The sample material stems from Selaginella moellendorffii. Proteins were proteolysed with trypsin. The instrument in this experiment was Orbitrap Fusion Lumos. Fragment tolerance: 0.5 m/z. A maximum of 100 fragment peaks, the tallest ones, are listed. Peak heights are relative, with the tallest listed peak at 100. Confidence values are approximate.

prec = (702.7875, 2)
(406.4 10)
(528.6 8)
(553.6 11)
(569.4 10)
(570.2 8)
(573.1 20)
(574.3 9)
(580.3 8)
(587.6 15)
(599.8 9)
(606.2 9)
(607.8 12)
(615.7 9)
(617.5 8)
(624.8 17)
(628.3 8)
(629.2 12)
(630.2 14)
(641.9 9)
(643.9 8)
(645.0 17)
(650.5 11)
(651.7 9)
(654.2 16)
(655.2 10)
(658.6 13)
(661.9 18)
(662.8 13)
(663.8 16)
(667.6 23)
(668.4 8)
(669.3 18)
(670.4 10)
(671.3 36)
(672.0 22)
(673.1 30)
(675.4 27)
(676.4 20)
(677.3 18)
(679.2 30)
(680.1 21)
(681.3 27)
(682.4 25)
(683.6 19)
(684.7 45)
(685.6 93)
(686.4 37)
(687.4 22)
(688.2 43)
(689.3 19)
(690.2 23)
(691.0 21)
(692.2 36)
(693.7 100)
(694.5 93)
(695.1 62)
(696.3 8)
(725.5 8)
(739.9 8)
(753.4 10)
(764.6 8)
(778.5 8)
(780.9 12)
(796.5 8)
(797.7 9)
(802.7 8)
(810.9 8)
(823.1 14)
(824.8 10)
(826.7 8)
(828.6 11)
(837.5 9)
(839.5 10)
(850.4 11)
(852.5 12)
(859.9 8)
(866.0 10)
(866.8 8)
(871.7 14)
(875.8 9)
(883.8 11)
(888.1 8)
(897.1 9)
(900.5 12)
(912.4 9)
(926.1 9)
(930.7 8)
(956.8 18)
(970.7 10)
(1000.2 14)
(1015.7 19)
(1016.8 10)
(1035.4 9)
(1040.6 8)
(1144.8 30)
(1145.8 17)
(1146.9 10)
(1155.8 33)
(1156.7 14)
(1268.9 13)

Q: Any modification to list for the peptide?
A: Yes. Mods: oxidation on M5.

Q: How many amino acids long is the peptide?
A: Number of residues: 12.

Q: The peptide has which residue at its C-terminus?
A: Lysine [K].

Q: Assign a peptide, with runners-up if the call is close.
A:
  MEEDM[Oxidation]EAFTSAK: 98%

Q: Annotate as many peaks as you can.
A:
  406.4 y4
  693.7 precursor-H2O^2+
  753.4 y7
  900.5 y8

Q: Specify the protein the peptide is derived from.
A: UspA domain-containing protein (SELMODRAFT_131474, D8S7K5), residues 71 to 82.

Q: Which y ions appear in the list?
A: y4, y7 and y8.

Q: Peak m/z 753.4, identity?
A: You are looking at y7 at m/z 753.4, which corresponds to the last 7 residues (EAFTSAK), charge 1+.